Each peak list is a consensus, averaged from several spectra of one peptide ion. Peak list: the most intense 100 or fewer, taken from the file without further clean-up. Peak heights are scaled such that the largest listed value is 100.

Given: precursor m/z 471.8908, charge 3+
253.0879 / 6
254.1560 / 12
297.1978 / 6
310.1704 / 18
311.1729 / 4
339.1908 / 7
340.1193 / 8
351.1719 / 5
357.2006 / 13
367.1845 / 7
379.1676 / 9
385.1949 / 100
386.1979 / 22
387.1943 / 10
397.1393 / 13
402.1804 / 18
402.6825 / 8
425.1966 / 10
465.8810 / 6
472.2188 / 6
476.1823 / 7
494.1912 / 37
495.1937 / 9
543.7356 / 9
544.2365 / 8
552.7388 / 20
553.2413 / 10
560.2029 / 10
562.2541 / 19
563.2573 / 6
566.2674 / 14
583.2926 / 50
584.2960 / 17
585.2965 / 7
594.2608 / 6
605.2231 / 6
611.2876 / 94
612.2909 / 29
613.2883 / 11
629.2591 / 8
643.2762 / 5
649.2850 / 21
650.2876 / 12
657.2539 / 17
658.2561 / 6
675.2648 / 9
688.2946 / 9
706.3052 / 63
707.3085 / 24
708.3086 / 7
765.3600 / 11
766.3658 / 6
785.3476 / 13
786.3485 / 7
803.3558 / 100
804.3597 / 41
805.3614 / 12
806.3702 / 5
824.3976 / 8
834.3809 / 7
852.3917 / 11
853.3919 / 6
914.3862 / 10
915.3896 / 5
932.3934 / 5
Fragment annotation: y2 +YK 310.1704 | y3 +D 425.1966 | y4 +H 562.2541 | y5 +S 649.2850 | y6 +G 706.3052 | y7 +P 803.3558 | y7^2+ 402.1804 | y8 +E 932.3934 | b2 +RP 254.1560 | b3 +M 385.1949 | b5 +PE 611.2876 | b7 +PG 765.3600 | b8 +S 852.3917 | b10^2+ +HD 552.7388 | y4-18 544.2365 | y6-18 688.2946 | y7-18 785.3476 | y8-18 914.3862 | b3-18 367.1845 | b5-17 594.2608 | b8-18 834.3809 | b10-18^2+ 543.7356 | a3 357.2006 | a5 583.2926 | a8 824.3976 | p-18^3+ 465.8810 | internal HD 253.0879 | internal SHD 340.1193 | internal PGSH 379.1676 | internal GSHD 397.1393 | internal PGSHD 494.1912 | internal PGSHDY 657.2539 | y2 iso1 311.1729 | b3 iso1 386.1979 | b3 iso2 387.1943 | y7^2+ iso1 402.6825 | internal PGSHD iso1 495.1937 | b10^2+ iso1 553.2413 | y4 iso1 563.2573 | a5 iso1 584.2960 | a5 iso2 585.2965 | b5 iso1 612.2909 | b5 iso2 613.2883 | y5 iso1 650.2876 | internal PGSHDY iso1 658.2561 | y6 iso1 707.3085 | y6 iso2 708.3086 | b7 iso1 766.3658 | y7-18 iso1 786.3485 | y7 iso1 804.3597 | y7 iso2 805.3614 | y7 iso3 806.3702 | b8 iso1 853.3919 | y8-18 iso1 915.3896
Proposed peptides:
* RPMPEPGSHDYK, almost certain
Modifications: none
Matched intensity: 92%

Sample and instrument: Species: Zea mays. The experiment used CID for fragmentation.